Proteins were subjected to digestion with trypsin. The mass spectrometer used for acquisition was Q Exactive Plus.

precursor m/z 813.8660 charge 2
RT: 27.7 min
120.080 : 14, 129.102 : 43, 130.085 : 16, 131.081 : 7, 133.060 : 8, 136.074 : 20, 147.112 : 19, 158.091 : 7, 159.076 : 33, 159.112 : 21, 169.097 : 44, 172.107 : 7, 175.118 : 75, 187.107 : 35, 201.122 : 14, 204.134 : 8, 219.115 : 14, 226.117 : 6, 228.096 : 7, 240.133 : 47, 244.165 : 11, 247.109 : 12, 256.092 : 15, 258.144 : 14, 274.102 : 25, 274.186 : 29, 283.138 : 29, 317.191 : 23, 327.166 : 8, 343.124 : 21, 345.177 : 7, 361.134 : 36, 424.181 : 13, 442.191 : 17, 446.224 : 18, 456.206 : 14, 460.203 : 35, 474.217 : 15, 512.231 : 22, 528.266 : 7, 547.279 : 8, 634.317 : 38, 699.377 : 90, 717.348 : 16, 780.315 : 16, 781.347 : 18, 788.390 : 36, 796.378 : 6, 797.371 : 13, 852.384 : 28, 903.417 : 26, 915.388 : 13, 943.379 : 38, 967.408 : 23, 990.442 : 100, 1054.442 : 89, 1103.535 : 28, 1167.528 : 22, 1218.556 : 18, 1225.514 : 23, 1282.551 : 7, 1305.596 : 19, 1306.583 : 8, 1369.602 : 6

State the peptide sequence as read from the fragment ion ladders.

The precursor at m/z 813.8660, charge 2+, has a neutral mass of 1625.717 Da.

y series | from C-terminus | start H2O + H+ (19.018):
y1 175.118: +156.100 = R
y3 317.191: +142.073 = a mass that would fit A + A
y5 547.279: +230.088 = a gap that fits E + T (order open)
y6 634.317: +87.038 = S
y7 781.347: +147.030 = M(+15.99)
y8 852.384: +71.037 = A
y9 967.408: +115.024 = D
y10 1054.442: +87.034 = S
y11 1167.528: +113.086 = L/I
y12 1282.551: +115.023 = D
Mass difference, last y ion to MH+: 344.17 = a gap of unknown composition

b series, N-terminal end first, starting from the mass of a proton (1.007):
b2 187.107: +186.100 = a gap that fits S + V (order open)
b3 258.144: +71.037 = A
b4 345.177: +87.033 = S
b5 460.203: +115.026 = D

From these steps alone: [gap 186.100]ASDLSDAM[+15.9949]S[gap 230.088][gap 142.073]R. Leu and Ile weigh the same, so both are written L.

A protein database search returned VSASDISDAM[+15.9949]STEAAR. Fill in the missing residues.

VS accounts for the 186.100 gap (calc. 186.100).
TE accounts for the 230.088 gap (calc. 230.090).
AA accounts for the 142.073 gap (calc. 142.074).
Its calculated mass is 1625.720 Da, and the precursor gives 1625.717.

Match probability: 99%
Assignments:
y1-NH3 158.09
a2 159.11
b2-H2O 169.10
y1 175.12
b2 187.11
b3-H2O 240.13
internal ASD-H2O 256.09
b3 258.14
internal ASD 274.10
y3 317.19
b4-H2O 327.17
b4 345.18
internal SASD 361.13
b5-H2O 442.19
b5 460.20
y5 547.28
y6 634.32
y7-CH4SO 717.35
y7 781.35
y8-CH4SO 788.39
y8 852.38
y9-CH4SO 903.42
y9 967.41
y10-CH4SO 990.44
y10 1054.44
y11-CH4SO 1103.54
y11 1167.53
y12-CH4SO 1218.56
y12 1282.55